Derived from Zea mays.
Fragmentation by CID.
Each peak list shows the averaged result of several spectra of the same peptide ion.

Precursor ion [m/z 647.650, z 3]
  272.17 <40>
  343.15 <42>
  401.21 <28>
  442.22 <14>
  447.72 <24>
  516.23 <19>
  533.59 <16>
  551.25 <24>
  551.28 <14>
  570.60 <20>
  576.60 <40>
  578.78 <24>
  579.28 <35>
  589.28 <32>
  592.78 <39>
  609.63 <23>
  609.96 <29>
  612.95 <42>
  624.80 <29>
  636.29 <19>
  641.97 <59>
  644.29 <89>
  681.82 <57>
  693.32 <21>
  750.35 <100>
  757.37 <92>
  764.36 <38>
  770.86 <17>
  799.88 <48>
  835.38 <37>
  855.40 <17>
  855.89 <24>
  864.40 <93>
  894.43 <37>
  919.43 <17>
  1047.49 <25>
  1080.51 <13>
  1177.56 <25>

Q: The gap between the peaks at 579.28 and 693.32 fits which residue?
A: A residue mass of 114.04, that of asparagine (N), matches the observed gap of 114.04.

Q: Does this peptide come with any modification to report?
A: The answer is no.

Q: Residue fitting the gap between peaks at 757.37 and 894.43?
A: The gap comes to 137.06. The residue that fits is histidine (H), residue mass 137.06.

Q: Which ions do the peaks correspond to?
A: 272.17 = y2 +PR, 401.21 = y3 +E, 516.23 = y4 +D, 644.29 = y5 +Q, 757.37 = y6 +I, 894.43 = y7 +H, 447.72 = y7++, 1080.51 = y8 +W, 1177.56 = y9 +P, 589.28 = y9++, 624.80 = y10++ +A, 681.82 = y11++ +N, 750.35 = y12++ +H, 799.88 = y13++ +V, 533.59 = y13+++, 864.40 = y14++ +E, 576.60 = y14+++, 609.63 = y15+++ +V, 343.15 = b3 +NVE, 442.22 = b4 +V, 579.28 = b5 +H, 693.32 = b6 +N, 764.36 = b7 +A, 1047.49 = b9 +PW, 592.78 = b10++ +H, 770.86 = b13++ +IQD, 835.38 = b14++ +E, 855.40 = y14-H2O++, 855.89 = y14-NH3++, 551.28 = a5, 641.97 = parent-NH3+++, 609.96 = y15+++ isotope

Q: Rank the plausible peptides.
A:
#1 NVEVHNAPWHIQDEPR, probability 99%